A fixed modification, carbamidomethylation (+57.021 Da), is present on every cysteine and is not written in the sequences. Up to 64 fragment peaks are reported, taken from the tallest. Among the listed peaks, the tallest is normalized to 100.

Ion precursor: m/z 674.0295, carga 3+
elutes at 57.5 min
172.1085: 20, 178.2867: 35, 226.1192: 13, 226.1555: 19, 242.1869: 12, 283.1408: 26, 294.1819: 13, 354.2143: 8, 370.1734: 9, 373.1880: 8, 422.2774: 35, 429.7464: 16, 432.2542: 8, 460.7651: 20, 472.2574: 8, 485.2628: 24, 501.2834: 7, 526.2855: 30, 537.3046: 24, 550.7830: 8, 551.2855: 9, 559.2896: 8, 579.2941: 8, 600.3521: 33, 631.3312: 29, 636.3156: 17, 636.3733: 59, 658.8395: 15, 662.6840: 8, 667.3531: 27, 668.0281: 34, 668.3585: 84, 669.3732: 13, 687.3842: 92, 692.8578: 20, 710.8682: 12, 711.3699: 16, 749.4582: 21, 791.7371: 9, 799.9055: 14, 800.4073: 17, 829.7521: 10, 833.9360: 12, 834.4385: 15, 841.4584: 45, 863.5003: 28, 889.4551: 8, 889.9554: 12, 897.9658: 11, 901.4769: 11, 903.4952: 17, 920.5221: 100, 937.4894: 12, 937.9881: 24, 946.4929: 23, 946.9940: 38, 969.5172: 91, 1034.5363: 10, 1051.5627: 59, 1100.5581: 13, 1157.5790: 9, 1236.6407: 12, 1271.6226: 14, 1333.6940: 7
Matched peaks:
294.1819,y2 +FK
422.2774,y3 +K
537.3046,y4 +D
636.3733,y5 +V
749.4582,y6 +I
863.5003,y7 +N
432.2542,y7(2+)
920.5221,y8 +G
460.7651,y8(2+)
1051.5627,y9 +M
526.2855,y9(2+)
1236.6407,y11 +GQ
1333.6940,y12 +P
667.3531,y12(2+)
710.8682,y13(2+) +S
833.9360,y15(2+) +FV
897.9658,y16(2+) +Q
946.4929,y17(2+) +P
631.3312,y17(3+)
226.1555,b2 +KP
354.2143,b3 +Q
501.2834,b4 +F
600.3521,b5 +V
687.3842,b6 +S
841.4584,b8 +PG
969.5172,b9 +Q
485.2628,b9(2+)
1100.5581,b10 +M
550.7830,b10(2+)
1157.5790,b11 +G
579.2941,b11(2+)
1271.6226,b12 +N
636.3156,b12(2+)
692.8578,b13(2+) +I
799.9055,b15(2+) +VD
937.4894,b17(2+) +KF
903.4952,y8-NH3
1034.5363,y9-NH3
658.8395,y12-NH3(2+)
889.4551,y16-NH3(2+)
937.9881,y17-NH3(2+)
669.3732,b6-H2O
668.0281,prec-H2O(3+)
668.3585,prec-NH3(3+)
226.1192,internal PQ
283.1408,internal PGQ
370.1734,internal SPGQ
373.1880,internal PQF
472.2574,internal PQFV
559.2896,internal PQFVS
551.2855,b10(2+) isotope
711.3699,y13(2+) isotope
800.4073,b15(2+) isotope
834.4385,y15(2+) isotope
889.9554,y16-NH3(2+) isotope
946.9940,y17(2+) isotope
Likeliest peptide: KPQFVSPGQMGNIVDKFK
Confidence in the match: 99%
Other candidates: none
Modifications: none | Monoisotopic mass: 2019.0612 Da | Precursor mass error: +2.7 ppm | Explained intensity: 92% | Bond coverage: 17 of 17 | From protein: 2-dehydro-3-deoxyphosphooctonate aldolase (kdsA, Q8XDE7) | Protein positions: 139-156 | Taxon: Escherichia coli | Order taken from the database: none

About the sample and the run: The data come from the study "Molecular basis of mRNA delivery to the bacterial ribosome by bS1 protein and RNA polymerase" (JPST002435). Sample origin: Escherichia coli. Conditions of this sample: fraction: peptide SEC fraction 9. Protease used: trypsin. Spectra were acquired by HCD fragmentation; the instrument was Orbitrap Fusion Lumos.